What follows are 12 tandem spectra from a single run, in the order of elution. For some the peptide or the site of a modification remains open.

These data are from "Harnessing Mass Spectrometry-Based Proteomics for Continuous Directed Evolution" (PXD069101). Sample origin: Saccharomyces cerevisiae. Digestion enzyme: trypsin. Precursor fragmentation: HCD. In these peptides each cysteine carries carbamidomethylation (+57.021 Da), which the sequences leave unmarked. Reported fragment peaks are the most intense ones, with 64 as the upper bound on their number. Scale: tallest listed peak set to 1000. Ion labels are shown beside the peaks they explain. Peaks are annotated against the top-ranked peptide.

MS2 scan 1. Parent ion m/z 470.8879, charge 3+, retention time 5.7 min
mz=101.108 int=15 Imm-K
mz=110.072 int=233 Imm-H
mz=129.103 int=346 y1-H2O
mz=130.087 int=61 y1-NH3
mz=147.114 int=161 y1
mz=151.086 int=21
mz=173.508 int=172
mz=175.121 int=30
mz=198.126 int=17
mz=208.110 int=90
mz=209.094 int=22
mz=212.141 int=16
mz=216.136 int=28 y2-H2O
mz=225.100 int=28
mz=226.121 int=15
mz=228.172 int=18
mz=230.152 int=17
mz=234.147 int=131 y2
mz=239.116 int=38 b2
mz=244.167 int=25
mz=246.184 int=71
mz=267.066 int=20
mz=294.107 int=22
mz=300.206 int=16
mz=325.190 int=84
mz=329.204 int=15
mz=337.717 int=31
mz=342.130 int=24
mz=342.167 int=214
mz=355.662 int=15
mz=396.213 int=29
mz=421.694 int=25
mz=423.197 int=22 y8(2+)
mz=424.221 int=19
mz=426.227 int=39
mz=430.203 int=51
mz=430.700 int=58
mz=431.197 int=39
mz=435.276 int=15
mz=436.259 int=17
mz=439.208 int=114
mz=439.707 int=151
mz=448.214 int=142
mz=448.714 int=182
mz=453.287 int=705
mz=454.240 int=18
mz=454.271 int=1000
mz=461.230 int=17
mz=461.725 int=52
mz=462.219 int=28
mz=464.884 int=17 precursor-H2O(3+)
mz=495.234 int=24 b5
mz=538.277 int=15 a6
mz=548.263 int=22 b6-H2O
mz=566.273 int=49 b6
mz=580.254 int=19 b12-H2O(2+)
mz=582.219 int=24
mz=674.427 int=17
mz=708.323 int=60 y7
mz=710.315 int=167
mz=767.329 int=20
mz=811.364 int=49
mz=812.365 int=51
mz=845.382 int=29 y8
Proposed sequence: HTANAAHSSQGDSK - 90%
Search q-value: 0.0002

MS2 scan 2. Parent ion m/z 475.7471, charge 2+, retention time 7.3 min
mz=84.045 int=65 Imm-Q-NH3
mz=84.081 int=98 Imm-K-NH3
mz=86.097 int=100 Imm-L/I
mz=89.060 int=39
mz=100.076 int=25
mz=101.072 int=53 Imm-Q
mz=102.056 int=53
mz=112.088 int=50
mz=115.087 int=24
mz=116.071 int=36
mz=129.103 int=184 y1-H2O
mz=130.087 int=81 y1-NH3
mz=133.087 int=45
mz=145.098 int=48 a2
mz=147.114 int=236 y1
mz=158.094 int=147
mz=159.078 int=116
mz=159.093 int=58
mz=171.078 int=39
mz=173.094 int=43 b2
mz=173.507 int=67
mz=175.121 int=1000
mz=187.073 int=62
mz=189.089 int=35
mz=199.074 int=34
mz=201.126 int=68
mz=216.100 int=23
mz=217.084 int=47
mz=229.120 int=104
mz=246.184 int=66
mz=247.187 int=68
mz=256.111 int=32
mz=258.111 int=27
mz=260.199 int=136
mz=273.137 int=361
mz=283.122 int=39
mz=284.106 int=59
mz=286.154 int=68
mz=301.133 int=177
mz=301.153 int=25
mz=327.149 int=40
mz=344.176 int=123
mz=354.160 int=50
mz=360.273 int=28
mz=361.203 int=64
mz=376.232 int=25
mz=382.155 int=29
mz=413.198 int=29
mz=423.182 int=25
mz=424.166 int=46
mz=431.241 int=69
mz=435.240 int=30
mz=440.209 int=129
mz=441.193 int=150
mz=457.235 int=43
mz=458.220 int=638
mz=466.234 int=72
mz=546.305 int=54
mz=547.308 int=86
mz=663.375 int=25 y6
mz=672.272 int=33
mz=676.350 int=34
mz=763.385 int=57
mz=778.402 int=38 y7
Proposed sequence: ATDTSQLSK - 90%
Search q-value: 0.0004

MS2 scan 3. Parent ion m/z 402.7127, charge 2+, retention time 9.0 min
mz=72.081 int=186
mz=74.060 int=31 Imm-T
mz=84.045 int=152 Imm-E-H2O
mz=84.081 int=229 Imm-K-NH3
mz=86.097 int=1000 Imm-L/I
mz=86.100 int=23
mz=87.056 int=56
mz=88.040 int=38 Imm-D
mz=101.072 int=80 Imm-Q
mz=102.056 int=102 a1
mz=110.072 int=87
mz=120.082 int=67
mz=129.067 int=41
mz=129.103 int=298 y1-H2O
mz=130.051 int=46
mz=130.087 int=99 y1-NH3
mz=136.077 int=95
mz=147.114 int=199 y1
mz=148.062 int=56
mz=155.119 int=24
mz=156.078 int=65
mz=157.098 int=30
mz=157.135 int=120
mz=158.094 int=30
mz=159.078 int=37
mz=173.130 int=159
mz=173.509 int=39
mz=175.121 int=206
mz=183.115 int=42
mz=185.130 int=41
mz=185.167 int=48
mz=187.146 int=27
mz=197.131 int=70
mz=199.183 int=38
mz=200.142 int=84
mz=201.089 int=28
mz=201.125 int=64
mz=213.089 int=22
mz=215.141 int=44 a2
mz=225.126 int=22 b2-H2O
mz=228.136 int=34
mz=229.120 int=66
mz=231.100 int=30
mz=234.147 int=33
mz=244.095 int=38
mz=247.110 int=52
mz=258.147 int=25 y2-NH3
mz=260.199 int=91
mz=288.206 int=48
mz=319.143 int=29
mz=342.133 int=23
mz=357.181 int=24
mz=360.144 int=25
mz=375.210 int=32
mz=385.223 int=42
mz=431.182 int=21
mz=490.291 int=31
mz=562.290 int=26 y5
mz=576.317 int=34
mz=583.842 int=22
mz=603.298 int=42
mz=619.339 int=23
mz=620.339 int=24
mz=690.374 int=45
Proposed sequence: ELDTAQK - 55%; anything else - 45%

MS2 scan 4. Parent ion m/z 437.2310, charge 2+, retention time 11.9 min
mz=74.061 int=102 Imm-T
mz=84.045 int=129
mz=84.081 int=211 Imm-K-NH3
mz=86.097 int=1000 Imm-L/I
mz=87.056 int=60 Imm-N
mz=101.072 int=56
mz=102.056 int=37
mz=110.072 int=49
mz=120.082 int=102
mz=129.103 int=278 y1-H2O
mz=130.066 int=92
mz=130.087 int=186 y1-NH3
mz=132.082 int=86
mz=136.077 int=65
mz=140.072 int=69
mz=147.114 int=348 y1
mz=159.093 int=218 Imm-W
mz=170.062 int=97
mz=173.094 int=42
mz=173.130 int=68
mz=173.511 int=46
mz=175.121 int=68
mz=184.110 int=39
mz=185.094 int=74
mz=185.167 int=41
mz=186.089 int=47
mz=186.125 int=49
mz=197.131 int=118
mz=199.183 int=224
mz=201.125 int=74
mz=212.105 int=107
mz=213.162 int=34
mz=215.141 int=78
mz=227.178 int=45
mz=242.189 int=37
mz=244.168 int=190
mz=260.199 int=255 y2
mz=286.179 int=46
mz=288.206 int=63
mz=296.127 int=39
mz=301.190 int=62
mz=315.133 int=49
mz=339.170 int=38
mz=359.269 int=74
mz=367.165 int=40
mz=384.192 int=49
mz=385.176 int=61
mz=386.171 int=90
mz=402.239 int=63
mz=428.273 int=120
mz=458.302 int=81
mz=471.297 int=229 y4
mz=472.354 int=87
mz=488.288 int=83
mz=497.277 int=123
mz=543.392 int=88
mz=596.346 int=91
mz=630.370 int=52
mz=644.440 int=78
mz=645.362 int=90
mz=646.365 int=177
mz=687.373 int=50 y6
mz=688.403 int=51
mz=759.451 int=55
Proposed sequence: WTDPNLK - 95%
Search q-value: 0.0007

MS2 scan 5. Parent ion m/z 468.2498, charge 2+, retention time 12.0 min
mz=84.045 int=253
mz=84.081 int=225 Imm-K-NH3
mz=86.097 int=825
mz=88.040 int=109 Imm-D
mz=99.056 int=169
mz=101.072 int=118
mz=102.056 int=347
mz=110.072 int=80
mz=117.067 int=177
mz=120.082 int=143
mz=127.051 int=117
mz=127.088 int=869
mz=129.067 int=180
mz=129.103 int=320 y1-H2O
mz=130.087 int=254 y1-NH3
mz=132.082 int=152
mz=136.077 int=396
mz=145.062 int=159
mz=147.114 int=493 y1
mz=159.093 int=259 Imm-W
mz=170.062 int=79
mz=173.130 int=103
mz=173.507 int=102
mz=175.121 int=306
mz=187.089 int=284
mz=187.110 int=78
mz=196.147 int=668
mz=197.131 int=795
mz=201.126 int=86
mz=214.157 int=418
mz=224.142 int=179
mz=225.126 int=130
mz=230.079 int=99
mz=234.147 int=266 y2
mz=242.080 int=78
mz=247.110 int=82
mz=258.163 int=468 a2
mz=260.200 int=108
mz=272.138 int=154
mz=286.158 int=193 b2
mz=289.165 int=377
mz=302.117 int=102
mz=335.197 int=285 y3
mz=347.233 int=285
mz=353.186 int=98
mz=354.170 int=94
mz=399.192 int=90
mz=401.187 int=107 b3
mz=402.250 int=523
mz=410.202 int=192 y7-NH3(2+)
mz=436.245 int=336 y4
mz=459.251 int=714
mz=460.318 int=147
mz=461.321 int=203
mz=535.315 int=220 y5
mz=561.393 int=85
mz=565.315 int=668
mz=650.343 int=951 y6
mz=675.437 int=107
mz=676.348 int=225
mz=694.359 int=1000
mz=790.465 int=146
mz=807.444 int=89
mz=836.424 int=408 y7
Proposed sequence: VWDVTTSK - 99%
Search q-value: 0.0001

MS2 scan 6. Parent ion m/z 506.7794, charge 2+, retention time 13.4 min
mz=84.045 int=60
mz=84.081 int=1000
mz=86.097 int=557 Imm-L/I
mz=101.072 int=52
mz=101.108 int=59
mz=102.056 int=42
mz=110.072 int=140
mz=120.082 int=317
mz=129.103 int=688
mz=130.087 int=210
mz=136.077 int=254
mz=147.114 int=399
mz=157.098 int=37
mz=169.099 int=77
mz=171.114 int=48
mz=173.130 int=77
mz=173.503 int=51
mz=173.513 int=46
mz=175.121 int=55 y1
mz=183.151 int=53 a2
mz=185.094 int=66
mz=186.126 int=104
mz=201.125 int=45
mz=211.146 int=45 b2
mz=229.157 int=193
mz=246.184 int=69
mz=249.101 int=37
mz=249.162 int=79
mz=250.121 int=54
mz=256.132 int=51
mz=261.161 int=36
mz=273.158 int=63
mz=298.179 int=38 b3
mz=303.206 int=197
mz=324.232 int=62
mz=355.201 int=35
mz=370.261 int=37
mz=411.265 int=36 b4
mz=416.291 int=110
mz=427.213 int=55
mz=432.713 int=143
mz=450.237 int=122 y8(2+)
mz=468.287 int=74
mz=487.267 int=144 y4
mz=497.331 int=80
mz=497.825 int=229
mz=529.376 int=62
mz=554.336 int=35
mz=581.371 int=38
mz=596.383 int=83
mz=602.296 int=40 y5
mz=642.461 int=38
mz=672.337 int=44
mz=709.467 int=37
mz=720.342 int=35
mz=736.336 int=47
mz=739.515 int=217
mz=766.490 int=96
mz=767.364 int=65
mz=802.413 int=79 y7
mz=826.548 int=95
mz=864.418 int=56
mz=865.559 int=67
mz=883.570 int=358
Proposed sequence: LPSIDPNTR - 99%
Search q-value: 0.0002

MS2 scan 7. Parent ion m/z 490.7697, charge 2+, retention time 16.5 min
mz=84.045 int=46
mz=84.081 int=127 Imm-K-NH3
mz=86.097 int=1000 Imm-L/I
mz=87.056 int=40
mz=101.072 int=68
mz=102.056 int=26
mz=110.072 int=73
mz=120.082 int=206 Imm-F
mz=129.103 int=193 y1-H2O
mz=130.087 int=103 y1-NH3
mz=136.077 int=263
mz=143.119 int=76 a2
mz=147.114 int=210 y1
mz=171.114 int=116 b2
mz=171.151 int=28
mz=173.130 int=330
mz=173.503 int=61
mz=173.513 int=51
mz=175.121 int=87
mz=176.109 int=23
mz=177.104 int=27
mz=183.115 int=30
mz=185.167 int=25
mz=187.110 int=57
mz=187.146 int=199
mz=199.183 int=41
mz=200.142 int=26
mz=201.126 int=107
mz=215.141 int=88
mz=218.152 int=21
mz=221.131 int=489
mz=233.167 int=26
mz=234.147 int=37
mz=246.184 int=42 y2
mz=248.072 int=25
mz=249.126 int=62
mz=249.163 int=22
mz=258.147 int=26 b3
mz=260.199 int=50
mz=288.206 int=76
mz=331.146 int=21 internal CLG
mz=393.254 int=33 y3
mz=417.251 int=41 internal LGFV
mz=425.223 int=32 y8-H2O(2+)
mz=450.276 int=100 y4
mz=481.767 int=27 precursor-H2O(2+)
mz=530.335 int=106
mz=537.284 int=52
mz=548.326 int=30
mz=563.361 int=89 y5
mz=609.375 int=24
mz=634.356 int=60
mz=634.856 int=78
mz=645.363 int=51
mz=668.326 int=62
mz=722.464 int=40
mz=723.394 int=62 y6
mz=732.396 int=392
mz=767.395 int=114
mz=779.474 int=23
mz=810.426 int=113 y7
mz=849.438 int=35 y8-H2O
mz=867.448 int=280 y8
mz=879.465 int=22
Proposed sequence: LGSCLGFVK - 99%
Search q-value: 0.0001

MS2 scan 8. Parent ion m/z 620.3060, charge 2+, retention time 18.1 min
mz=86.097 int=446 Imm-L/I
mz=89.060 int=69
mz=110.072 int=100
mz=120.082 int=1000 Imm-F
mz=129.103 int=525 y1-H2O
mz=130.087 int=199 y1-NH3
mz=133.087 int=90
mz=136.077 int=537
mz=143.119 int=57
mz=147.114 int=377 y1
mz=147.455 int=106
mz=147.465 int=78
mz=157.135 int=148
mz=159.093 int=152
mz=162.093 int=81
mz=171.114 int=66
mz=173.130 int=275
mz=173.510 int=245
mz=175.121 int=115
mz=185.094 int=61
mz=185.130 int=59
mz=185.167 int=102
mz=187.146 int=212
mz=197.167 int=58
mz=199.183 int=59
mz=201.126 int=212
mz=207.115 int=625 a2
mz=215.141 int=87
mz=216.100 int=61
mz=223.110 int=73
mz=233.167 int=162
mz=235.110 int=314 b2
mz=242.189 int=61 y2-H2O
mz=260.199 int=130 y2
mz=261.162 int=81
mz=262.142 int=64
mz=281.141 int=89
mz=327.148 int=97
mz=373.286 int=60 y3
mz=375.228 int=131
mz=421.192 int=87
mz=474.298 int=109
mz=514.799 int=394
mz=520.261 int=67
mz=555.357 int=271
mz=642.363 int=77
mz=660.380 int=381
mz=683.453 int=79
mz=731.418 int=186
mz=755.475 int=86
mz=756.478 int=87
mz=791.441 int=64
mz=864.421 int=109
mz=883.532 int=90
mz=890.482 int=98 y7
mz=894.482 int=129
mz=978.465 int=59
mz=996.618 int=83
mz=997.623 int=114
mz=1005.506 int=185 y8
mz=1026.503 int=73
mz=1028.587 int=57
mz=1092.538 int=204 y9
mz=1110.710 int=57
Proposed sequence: FSDDECILIK - 99%
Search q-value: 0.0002

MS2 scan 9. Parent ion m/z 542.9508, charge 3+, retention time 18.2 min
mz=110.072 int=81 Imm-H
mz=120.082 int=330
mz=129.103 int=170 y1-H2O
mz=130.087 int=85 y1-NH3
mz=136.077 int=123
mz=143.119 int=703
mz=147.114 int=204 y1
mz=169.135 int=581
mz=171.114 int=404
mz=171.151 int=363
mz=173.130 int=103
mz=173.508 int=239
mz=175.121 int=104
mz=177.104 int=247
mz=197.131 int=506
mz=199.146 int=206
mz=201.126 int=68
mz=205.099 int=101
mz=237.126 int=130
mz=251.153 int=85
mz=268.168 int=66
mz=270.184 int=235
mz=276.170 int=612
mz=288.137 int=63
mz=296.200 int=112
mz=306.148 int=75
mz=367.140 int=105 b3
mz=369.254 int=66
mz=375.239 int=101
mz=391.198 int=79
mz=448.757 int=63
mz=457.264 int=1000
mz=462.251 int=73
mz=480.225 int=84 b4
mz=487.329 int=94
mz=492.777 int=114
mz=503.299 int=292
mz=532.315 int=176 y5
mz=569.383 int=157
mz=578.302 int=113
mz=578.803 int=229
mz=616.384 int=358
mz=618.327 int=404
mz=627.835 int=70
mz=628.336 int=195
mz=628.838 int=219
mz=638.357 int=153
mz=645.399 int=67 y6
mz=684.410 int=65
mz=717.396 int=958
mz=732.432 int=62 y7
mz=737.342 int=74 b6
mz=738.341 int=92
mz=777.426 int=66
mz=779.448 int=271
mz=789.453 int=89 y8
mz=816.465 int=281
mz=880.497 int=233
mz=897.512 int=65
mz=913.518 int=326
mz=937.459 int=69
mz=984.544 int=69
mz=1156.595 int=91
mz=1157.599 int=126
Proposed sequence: DNHIWATGSITNAVK - 90%
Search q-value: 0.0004
Likely interfering peptide: GFTYIQSIR [z=2] - y1 175.121, b2 205.099, b3 306.148, y3 375.239, y4 503.299, y5 616.384, y6 779.448, y7 880.497

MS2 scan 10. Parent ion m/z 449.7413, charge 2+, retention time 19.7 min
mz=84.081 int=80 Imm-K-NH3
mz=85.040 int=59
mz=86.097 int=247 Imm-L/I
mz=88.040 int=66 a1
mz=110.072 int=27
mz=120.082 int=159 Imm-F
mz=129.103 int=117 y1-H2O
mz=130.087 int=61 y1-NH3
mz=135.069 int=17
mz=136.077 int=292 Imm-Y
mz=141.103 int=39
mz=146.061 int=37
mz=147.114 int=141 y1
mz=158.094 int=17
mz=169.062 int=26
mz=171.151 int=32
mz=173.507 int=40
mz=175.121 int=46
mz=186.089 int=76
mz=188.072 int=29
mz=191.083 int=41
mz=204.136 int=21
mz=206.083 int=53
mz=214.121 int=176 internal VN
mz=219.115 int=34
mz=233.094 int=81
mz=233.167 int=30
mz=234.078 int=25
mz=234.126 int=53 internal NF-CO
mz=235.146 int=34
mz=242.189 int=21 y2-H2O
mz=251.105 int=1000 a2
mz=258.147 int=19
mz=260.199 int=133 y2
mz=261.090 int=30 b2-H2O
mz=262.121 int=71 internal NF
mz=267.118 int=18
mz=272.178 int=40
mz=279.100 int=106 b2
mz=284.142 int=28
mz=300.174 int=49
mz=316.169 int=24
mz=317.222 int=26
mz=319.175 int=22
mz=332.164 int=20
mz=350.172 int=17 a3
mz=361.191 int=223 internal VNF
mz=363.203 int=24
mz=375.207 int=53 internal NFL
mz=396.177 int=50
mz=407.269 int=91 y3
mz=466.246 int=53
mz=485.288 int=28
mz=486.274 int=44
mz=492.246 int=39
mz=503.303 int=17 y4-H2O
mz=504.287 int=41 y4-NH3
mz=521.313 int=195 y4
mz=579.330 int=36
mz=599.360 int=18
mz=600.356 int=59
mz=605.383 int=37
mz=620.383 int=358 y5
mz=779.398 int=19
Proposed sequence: DYVNFLK - 99%
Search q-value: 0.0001

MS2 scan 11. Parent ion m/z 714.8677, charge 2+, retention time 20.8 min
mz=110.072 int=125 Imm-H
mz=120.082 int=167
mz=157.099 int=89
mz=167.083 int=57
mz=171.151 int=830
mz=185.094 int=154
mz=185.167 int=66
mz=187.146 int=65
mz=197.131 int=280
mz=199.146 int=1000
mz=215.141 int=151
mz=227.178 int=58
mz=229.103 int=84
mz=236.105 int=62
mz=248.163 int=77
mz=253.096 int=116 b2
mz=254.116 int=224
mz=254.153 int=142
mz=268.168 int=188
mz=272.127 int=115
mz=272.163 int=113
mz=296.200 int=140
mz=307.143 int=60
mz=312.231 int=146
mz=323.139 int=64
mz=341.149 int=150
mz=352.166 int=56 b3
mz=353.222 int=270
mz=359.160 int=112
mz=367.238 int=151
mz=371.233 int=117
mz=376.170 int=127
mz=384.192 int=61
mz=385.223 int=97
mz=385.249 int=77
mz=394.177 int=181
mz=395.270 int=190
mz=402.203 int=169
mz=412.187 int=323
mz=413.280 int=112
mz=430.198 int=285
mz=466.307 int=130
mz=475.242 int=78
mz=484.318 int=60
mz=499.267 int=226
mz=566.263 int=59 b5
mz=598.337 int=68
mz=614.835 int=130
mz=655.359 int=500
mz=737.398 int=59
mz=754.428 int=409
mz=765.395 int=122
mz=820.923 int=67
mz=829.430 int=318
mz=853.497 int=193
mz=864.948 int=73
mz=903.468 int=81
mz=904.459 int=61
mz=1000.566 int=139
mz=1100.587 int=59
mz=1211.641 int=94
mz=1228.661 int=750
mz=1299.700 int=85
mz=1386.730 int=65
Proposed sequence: HDVVDMITGIGGSK - 60%; anything else - 40%

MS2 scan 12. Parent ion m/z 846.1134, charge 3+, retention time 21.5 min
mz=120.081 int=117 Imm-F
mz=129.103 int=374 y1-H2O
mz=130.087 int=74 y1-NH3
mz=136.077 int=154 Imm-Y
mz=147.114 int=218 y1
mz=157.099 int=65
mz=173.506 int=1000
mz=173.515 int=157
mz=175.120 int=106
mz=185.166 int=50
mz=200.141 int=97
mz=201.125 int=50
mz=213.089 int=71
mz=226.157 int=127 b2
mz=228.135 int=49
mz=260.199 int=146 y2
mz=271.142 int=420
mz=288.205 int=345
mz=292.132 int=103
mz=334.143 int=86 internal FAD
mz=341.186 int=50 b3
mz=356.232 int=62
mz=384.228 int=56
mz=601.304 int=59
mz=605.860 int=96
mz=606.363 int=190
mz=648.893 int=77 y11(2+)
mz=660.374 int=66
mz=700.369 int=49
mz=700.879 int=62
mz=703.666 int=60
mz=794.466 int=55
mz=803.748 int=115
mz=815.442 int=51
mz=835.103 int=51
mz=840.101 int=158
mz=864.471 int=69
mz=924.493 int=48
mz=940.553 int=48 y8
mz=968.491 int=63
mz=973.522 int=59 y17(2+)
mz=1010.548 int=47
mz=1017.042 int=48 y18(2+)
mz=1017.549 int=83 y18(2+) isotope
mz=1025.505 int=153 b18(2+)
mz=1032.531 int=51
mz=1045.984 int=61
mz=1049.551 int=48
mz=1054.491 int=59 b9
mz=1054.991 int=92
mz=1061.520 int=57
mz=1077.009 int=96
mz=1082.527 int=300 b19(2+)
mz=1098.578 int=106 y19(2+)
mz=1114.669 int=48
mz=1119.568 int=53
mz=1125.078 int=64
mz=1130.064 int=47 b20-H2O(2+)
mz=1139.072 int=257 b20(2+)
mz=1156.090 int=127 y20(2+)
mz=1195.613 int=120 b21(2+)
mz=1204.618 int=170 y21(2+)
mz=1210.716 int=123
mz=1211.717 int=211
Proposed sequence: KPDYSSQTFADSLRPINENIIK - 99%
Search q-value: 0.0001